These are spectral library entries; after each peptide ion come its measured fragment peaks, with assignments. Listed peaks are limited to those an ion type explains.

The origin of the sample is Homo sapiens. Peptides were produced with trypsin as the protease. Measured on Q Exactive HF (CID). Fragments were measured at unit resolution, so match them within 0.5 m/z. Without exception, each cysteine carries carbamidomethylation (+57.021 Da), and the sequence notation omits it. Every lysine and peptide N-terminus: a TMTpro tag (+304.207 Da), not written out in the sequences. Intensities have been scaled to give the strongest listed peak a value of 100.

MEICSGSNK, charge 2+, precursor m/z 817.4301
436.25,45.1 [b1] 451.41,23.9 [y1] 565.30,86.3 [b2 or y2] 652.34,14.9 [y3] 678.35,66.0 [b3] 709.42,32.6 [y4] 796.44,49.6 [y5] 797.33,13.0 [y5+i]
808.70,100.0 [precursor-H2O(2+)] 838.40,29.6 [b4] 925.49,19.4 [b5] 956.49,92.6 [y6] 957.41,20.6 [y6+i] 1069.53,74.7 [y7] 1070.49,17.0 [y7+i] 1183.51,29.4 [b8]
1198.60,64.2 [y8]
Confidence: very strong, 99%

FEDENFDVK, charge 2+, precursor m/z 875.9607
451.33,49.3 [y1] 550.37,74.5 [y2] 551.25,13.5 [y2+i] 581.34,13.8 [b2] 665.39,17.5 [y3] 696.35,58.4 [b3] 812.49,13.0 [y4] 825.36,18.6 [b4]
866.91,28.5 [precursor-H2O(2+)] 926.55,14.8 [y5] 939.45,15.0 [b5] 1055.57,43.7 [y6] 1086.50,13.2 [b6] 1201.55,100.0 [b7] 1202.56,30.2 [b7+i] 1299.63,17.2 [y8]
1300.62,41.9 [b8]
Confidence: very strong, 99%

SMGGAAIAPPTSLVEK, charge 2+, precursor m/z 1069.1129
392.15,2.7 [b1] 451.32,5.5 [y1] 637.38,2.8 [b4] 679.42,4.5 [y3] 708.38,8.1 [b5] 779.41,18.9 [b6] 780.34,5.9 [b6+i] 864.50,3.4 [a7]
879.48,4.5 [y5] 892.45,43.7 [b7] 893.53,8.9 [b7+i] 945.53,2.7 [b8-H2O] 963.48,91.1 [b8] 964.54,15.3 [b8+i] 1060.01,2.6 [precursor-H2O(2+)] 1077.68,3.5 [y7]
1156.69,4.3 [y8-H2O] 1174.68,100.0 [y8] 1175.65,21.6 [y8+i] 1245.69,30.2 [y9] 1246.73,8.3 [y9+i] 1358.76,7.3 [y10] 1429.79,4.2 [y11] 1614.88,3.3 [y14]
1686.80,2.8 [b15]
Confidence: very strong, 99%

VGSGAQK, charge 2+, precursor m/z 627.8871
376.25,14.9 [a1] 404.27,43.3 [b1] 451.27,23.6 [y1] 461.24,10.5 [b2] 548.24,14.1 [b3] 579.31,15.0 [y2] 605.49,12.4 [b4] 619.02,100.0 [precursor-H2O(2+)]
707.53,18.0 [y4] 794.46,10.1 [y5] 804.49,25.2 [b6] 805.44,15.6 [b6+i] 851.45,59.3 [y6] 852.46,12.6 [y6+i]
Confidence: very strong, 99%